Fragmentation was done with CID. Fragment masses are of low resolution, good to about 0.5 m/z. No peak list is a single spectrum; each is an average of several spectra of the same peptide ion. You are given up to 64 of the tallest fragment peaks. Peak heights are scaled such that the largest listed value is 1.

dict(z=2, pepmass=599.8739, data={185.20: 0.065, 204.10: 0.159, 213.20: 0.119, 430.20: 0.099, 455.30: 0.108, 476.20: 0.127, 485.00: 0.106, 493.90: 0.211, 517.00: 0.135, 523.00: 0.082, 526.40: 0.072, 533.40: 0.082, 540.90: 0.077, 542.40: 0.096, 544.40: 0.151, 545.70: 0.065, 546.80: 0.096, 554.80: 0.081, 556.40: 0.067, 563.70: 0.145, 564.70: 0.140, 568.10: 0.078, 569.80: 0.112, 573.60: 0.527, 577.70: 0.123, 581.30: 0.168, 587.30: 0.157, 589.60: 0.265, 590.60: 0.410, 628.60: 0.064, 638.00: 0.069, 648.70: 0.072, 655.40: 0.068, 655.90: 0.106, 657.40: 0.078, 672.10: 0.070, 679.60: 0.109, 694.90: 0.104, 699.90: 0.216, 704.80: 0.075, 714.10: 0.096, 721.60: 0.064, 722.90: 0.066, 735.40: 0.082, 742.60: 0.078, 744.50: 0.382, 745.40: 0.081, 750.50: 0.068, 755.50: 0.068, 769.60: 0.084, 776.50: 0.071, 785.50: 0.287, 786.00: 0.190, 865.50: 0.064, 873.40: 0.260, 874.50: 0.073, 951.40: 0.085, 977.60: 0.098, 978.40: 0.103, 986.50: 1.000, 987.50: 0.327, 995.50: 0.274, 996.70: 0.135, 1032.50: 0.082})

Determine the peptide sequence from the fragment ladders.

The 2+ precursor ion, m/z 599.8739, has neutral mass 1197.733 Da.

y series | from C-terminus | start H2O + H+ (19.018):
y2 204.10: +185.08 = a gap that fits A + N, or G + K/Q (order open)
y4 430.20: +226.10 = a gap that fits E + P, or L/I + L/I (order open)
y5 544.40: +114.20 = N
y6 657.40: +113.00 = L/I
y7 744.50: +87.10 = S
y8 873.40: +128.90 = E
y9 986.50: +113.10 = L/I
Subtracting the last y ion from MH+: 212.24 = a gap that fits D + P, or L/I + V (order open)

In the b series, reading runs from the N-terminus and begins at a proton (1.007):
b2 213.20: +212.19 = a gap that fits D + P, or L/I + V (order open)
b4 455.30: +242.10 = a gap that fits E + L/I, or K/Q + N (order open)
b5 542.40: +87.10 = S
b6 655.40: +113.00 = L/I
b7 769.60: +114.20 = N
b9 995.50: +225.90 = a gap that fits E + P, or L/I + L/I (order open)
Subtracting water and the last b ion from MH+: 185.23 = a gap that fits A + N, or G + K/Q (order open)

Combined: [212.19 Da]LESLN[225.90 Da][185.08 Da]. These steps give only the mass of each gap. L stands for leucine or isoleucine, which have the same mass.

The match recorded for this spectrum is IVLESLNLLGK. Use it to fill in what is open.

IV accounts for the 212.19 gap (calc. 212.152).
LL accounts for the 225.90 gap (calc. 226.168).
GK accounts for the 185.08 gap (calc. 185.116).
Whole peptide: calculated 1197.733 Da, measured 1197.733.

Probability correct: 99%
Fragment ions: y2 at 204.10, y4 at 430.20, y5 at 544.40, y6 at 657.40, y7 at 744.50, y8 at 873.40, y9 at 986.50, y9^2 at 493.90, b2 at 213.20, b4 at 455.30, b5 at 542.40, b6 at 655.40, b7 at 769.60, b9 at 995.50, y5-H2O at 526.40, b8-NH3 at 865.50, b9-H2O at 977.60, a2 at 185.20, precursor-H2O^2 at 590.60, y7 M+1 at 745.40, y8 M+1 at 874.50, y9 M+1 at 987.50